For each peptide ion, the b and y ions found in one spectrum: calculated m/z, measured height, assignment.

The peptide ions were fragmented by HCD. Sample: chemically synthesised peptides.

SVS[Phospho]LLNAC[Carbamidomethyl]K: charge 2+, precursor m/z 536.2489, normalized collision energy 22
> 147.113	8 y1+
> 187.108	51 b2+
> 307.143	8 y2+
> 354.106	12 b3+
> 378.181	11 y3+
> 443.199	3 y7++
> 467.190	4 b4+
> 492.223	39 y4+
> 492.733	4 y8++
> 580.274	6 b5+
> 605.308	40 y5+
> 694.317	2 b6+
> 718.392	13 y6+
> 765.354	2 b7+
> 885.390	100 y7+
> 925.385	1 b8+

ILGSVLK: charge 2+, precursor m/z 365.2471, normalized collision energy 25
> 147.113	5 y1+
> 227.175	13 b2+
> 260.197	13 y2+
> 308.705	2 y6++
> 359.265	2 y3+
> 446.297	3 y4+
> 470.297	2 b5+
> 503.319	100 y5+
> 616.403	64 y6+

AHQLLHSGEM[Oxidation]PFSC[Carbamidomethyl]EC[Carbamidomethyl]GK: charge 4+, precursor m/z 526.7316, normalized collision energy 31
> 147.113	3 y1+
> 204.134	5 y2+
> 209.103	22 b2+
> 247.107	1 y4++
> 325.167	2 b9+++
> 327.123	3 y5++
> 337.162	7 b3+
> 350.698	4 b6++
> 364.165	14 y3+
> 370.639	2 y6++
> 374.178	15 b10+++
> 394.214	2 b7++
> 422.725	5 b8++
> 450.246	6 b4+
> 484.563	3 b13+++
> 487.246	80 b9++
> 492.699	3 y8++
> 493.208	12 y4+
> 560.764	100 b10++
> 563.330	4 b5+
> 609.290	2 b11++
> 653.238	18 y5+
> 700.389	3 b6+
> 740.270	80 y6+
> 887.339	5 y7+
> 973.485	4 b9+
> 984.391	4 y8+

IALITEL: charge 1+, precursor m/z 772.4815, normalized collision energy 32
> 185.128	55 b2+
> 261.145	6 y2+
> 298.213	100 b3+
> 362.192	12 y3+
> 411.297	7 b4+
> 475.276	4 y4+
> 512.344	4 b5+
> 641.387	4 b6+

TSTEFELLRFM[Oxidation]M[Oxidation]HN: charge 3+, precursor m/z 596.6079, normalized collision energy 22
> 133.061	2 y1+
> 189.087	30 b2+
> 290.135	1 b3+
> 419.177	3 b4+
> 434.184	3 y6++
> 490.726	4 y7++
> 547.268	6 y8++
> 611.789	13 y9++
> 685.323	43 y10++
> 686.334	4 b11++
> 749.844	33 y11++
> 800.368	100 y12++
> 843.884	18 y13++

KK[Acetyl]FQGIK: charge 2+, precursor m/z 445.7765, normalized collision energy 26
> 147.113	23 y1+
> 260.197	3 y2+
> 299.208	5 b2+
> 316.182	2 b5++
> 317.218	7 y3+
> 381.729	1 y6++
> 445.277	3 y4+
> 446.276	100 b3+
> 574.335	2 b4+
> 592.345	18 y5+
> 631.356	11 b5+
> 744.440	12 b6+
> 762.451	26 y6+